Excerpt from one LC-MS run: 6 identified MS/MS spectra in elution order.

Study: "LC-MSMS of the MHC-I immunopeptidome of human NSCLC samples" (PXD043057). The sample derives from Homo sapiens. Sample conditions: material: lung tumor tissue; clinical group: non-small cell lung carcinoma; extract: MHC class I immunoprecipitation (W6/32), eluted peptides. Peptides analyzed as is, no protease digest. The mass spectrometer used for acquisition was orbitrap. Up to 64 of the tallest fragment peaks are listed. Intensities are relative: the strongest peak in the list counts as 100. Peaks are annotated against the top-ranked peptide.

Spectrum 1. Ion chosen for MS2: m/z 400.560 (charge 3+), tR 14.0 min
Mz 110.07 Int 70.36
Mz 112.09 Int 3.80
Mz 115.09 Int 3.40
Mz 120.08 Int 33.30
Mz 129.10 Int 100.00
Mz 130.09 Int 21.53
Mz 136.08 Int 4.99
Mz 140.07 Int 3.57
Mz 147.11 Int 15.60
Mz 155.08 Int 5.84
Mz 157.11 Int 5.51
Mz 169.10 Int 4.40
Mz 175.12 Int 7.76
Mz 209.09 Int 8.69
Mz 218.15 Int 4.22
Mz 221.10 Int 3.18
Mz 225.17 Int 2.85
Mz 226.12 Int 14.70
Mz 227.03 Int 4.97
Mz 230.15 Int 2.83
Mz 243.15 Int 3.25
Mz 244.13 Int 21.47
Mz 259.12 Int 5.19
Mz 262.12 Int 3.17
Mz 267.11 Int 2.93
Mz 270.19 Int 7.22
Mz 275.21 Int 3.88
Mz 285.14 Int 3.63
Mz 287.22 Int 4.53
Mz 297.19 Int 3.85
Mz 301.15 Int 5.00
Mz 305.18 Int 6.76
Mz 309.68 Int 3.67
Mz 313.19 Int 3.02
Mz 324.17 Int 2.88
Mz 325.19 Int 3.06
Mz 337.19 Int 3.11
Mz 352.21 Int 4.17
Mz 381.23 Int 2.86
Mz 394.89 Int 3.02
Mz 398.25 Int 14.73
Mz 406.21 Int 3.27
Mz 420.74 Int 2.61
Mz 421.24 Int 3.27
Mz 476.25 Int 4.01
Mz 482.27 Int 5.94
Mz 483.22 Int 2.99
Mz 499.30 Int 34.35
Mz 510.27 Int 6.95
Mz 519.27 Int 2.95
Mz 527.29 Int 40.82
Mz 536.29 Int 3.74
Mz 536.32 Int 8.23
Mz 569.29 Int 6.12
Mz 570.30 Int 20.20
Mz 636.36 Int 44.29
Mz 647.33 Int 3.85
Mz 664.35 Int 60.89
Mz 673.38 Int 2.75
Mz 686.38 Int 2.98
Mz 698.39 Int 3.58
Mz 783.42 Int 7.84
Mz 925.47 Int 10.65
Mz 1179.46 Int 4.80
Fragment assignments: 110.07 is imm H, 112.09 is imm R-NH3, 120.08 is imm F, 129.10 is y1-H2O, 130.09 is y1-NH3, 147.11 is y1, 243.15 is int NK, 262.12 is int FN, 267.11 is int EH, 270.19 is b2, 275.21 is y2, 285.14 is int HF, 324.17 is b5-NH3^2+, 337.19 is y5^2+, 381.23 is b3-NH3, 398.25 is b3, 406.21 is b6^2+, 499.30 is a4, 510.27 is b4-NH3, 527.29 is b4, 536.32 is y4, 636.36 is a5, 647.33 is b5-NH3, 664.35 is b5, 673.38 is y5, 925.47 is b7
Matches: {"RIQEHFNKK": "very high, 99%"}

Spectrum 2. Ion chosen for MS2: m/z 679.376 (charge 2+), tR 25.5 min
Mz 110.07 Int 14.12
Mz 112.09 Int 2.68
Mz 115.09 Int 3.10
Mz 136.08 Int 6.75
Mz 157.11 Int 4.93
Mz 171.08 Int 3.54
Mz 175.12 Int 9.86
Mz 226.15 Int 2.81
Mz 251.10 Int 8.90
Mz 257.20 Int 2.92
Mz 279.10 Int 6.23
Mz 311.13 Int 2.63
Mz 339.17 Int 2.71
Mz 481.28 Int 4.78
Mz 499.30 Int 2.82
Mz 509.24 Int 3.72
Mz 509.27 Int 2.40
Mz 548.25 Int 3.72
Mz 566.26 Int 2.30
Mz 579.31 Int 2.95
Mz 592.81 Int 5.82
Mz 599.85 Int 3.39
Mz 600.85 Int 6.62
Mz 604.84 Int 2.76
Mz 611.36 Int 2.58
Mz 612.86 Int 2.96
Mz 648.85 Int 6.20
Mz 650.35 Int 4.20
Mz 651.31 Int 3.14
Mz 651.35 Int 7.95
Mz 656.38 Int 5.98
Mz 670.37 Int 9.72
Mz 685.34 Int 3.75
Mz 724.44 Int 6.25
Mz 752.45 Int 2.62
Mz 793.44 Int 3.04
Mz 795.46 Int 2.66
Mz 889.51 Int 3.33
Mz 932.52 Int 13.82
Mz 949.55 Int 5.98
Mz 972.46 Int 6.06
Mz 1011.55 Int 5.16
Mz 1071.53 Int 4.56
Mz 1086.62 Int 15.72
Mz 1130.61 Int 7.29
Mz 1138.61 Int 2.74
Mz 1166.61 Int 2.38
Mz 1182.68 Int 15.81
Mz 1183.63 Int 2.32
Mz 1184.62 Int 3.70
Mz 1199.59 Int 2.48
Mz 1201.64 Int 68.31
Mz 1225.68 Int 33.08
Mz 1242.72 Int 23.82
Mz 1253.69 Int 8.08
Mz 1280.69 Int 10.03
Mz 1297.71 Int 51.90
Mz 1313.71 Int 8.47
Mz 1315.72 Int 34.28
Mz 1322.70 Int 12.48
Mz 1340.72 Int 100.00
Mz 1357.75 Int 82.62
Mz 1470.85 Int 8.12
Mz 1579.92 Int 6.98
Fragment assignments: 110.07 is imm H, 112.09 is imm R-NH3, 136.08 is imm Y, 157.11 is y1-H2O, 175.12 is y1, 251.10 is a2, 279.10 is b2, 612.86 is y10-H2O^2+, 656.38 is y6-NH3, 670.37 is precursor-H2O^2+, 685.34 is b5, 949.55 is y8-NH3, 1011.55 is b8, 1166.61 is b10-NH3, 1183.63 is b10, 1225.68 is y10-NH3, 1242.72 is y10, 1357.75 is precursor
Matches: {"DYIHRIGRTAR": "very high, 99%"}

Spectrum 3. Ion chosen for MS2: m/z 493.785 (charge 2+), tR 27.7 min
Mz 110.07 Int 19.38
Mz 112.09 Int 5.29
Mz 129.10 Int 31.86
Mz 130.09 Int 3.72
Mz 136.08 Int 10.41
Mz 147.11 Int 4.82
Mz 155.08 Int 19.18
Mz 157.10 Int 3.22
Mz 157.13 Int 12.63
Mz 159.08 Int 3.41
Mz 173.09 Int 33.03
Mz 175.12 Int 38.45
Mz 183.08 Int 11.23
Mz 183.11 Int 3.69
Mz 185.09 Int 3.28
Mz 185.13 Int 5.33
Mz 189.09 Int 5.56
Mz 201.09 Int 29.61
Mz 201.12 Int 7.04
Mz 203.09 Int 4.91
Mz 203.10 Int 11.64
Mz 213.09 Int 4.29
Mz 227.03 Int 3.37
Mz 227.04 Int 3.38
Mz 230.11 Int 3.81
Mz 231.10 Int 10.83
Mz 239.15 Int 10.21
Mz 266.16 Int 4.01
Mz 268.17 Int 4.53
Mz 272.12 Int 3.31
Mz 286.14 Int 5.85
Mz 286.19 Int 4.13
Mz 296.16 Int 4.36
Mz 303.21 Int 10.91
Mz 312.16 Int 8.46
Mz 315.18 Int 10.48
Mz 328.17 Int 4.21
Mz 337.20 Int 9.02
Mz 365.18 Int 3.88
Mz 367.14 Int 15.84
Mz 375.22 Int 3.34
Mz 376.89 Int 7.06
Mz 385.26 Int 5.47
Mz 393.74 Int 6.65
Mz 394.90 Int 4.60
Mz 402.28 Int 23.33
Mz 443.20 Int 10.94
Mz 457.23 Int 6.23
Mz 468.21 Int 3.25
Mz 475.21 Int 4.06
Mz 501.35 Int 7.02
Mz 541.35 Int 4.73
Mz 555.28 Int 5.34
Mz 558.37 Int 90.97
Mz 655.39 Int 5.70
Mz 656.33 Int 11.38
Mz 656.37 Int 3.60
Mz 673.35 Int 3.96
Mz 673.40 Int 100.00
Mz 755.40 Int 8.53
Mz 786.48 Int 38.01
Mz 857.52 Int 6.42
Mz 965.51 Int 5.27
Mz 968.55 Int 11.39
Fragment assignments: 112.09 is imm R-NH3, 129.10 is int GV-CO, 157.10 is int GV, 157.13 is int AL-CO, 173.09 is a2, 175.12 is y1, 183.08 is b2-H2O, 185.13 is int AL, 201.09 is b2, 272.12 is int DGV, 286.14 is int LDG, 286.19 is y2-NH3, 296.16 is b3-H2O, 303.21 is y2, 337.20 is y6^2+, 385.26 is y3-NH3, 393.74 is y7^2+, 402.28 is y3, 468.21 is b5-H2O, 501.35 is y4, 541.35 is y5-NH3, 558.37 is y5, 655.39 is y6-H2O, 656.37 is y6-NH3, 673.40 is y6, 786.48 is y7, 857.52 is y8
Matches: {"EALDGVVKR": "very high, 99%"}

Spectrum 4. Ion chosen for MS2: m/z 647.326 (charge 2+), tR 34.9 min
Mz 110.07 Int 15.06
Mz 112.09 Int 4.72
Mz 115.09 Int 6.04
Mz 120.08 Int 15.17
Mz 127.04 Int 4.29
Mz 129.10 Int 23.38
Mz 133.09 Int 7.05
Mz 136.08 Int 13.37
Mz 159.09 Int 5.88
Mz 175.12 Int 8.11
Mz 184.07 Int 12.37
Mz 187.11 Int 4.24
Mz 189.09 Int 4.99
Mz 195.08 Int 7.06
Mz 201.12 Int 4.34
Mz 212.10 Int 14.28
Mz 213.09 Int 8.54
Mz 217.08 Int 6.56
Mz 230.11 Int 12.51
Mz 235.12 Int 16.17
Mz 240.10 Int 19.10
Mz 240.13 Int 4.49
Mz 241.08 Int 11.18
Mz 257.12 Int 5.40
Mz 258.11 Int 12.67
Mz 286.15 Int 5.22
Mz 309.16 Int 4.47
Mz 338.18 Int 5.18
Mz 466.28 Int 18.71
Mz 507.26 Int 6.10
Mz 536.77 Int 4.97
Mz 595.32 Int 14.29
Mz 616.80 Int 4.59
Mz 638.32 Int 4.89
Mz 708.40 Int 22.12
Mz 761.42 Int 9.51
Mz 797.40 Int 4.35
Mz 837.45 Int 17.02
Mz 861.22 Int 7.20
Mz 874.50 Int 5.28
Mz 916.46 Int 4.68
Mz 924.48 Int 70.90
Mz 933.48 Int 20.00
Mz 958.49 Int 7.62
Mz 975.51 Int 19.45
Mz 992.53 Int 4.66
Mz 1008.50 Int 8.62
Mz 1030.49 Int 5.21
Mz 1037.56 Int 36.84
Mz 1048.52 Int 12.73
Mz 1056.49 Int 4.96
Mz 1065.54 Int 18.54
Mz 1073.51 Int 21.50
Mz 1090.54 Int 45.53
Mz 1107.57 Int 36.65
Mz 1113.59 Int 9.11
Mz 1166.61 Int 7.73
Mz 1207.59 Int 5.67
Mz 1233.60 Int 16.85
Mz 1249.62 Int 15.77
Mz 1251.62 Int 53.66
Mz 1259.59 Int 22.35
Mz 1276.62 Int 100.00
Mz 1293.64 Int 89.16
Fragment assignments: 112.09 is imm R-NH3, 120.08 is imm F, 159.09 is imm W, 286.15 is b2, 536.77 is b8-NH3^2+, 638.32 is precursor-H2O^2+, 958.49 is b7-NH3, 975.51 is b7, 1008.50 is y7, 1293.64 is precursor
Matches: {"REERTFRNW": "high, 90%"}
Further peaks fit a co-eluting peptide: QEISEIEKRY/2 at m/z 647.84, with 258.11 is b2, 338.18 is y2, 466.28 is y3, 595.32 is y4, 708.40 is y5, 837.45 is y6, 924.48 is y7, 1037.56 is y8, 1113.59 is b9, 1166.61 is y9

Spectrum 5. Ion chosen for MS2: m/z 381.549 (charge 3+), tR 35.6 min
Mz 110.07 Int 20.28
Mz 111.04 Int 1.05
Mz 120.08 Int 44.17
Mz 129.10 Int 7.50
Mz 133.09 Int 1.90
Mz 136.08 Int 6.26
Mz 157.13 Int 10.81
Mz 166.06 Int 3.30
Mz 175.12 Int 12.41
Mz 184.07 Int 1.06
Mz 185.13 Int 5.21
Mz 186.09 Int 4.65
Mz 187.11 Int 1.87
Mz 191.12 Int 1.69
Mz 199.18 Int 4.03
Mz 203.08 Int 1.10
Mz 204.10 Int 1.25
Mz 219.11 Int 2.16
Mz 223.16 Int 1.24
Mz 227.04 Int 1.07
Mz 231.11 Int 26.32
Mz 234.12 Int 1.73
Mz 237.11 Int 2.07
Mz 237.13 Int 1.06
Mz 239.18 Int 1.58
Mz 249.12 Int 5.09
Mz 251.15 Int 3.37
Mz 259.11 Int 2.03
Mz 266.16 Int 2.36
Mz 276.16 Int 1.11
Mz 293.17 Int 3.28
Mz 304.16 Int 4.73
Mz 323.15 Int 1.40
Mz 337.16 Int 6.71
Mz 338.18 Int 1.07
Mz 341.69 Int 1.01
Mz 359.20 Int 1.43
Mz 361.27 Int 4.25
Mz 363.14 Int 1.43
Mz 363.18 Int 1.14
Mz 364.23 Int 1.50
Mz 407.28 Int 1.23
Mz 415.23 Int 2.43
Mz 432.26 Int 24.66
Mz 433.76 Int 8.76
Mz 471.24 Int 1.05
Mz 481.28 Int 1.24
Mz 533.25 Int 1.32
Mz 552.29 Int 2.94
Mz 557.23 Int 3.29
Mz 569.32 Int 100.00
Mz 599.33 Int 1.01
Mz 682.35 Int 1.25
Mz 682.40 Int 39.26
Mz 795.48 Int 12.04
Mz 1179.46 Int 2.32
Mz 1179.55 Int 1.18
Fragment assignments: 110.07 is imm H, 120.08 is imm F, 157.13 is int AL-CO, 175.12 is y1, 185.13 is int AL, 191.12 is int FA-CO, 219.11 is int FA, 223.16 is int IH-CO, 249.12 is a2, 251.15 is int IH, 259.11 is b2-H2O, 266.16 is int HK, 276.16 is y4-H2O^2+, 304.16 is y2, 364.23 is int LIH, 415.23 is y3-NH3, 432.26 is y3, 433.76 is y7^2+, 552.29 is y4-NH3, 569.32 is y4, 682.40 is y5, 795.48 is y6
Matches: {"EFALIHKER": "very high, 99%"}

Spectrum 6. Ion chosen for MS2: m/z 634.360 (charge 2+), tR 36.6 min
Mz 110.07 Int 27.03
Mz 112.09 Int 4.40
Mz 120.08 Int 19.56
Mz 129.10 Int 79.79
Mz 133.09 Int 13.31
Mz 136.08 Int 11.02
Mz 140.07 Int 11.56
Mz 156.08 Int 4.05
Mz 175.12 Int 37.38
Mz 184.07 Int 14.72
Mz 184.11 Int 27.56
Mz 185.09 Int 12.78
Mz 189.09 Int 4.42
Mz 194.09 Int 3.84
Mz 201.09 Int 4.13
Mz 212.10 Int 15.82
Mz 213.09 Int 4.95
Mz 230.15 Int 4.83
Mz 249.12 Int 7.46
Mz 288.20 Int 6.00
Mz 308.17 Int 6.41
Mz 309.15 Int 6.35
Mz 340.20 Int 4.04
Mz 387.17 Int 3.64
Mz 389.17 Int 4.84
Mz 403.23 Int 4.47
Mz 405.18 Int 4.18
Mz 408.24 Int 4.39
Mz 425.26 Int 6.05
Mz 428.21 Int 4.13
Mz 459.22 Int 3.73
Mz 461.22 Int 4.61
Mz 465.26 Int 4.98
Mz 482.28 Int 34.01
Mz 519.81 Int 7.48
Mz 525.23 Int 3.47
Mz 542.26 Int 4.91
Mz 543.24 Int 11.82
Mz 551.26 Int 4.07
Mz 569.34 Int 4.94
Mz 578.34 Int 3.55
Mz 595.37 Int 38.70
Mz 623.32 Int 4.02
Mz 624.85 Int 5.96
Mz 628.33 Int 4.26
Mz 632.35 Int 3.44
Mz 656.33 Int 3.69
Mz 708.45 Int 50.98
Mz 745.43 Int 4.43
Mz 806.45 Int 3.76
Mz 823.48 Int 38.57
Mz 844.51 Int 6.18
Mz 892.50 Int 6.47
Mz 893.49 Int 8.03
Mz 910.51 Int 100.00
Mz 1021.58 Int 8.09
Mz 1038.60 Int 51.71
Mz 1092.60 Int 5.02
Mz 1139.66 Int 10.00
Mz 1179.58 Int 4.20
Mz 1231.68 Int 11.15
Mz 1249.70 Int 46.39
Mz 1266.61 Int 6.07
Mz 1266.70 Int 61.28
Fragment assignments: 110.07 is imm H, 112.09 is imm R-NH3, 175.12 is y1, 212.10 is b2-H2O, 213.09 is b2-NH3, 230.15 is int TK, 288.20 is y2, 308.17 is int LGH, 340.20 is b3-H2O, 408.24 is y3-NH3, 425.26 is y3, 428.21 is b4-NH3, 465.26 is y4-NH3, 482.28 is y4, 519.81 is y9^2+, 542.26 is b5-H2O, 543.24 is b5-NH3, 578.34 is y5-NH3, 595.37 is y5, 656.33 is b6-NH3, 708.45 is y6, 806.45 is y7-NH3, 823.48 is y7, 892.50 is y8-H2O, 893.49 is y8-NH3, 910.51 is y8, 1021.58 is y9-NH3, 1038.60 is y9, 1139.66 is y10
Matches: {"QTKSDILGHLR": "very high, 99%"}